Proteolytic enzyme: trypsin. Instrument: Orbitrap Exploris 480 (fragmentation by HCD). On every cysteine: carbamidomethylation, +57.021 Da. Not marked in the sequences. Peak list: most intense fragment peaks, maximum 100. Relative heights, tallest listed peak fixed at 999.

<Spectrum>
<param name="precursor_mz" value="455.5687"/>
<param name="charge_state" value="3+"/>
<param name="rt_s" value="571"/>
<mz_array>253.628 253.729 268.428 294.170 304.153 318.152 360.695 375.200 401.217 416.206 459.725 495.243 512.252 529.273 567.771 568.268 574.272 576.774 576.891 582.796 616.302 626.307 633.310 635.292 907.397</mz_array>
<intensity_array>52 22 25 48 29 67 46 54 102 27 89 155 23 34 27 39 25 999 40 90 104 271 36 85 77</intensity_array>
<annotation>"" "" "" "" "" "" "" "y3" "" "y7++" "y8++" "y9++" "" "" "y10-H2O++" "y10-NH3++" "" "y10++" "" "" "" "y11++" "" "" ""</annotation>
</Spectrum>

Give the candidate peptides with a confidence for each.
IVYASANRDEAR
Estimated confidence: 0.99
Also possible: none close

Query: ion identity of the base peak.
The ion y10++ accounts for m/z 576.774: the last 10 residues (YASANRDEAR), charge 2+.

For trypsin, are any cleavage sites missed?
missed=1; after R8.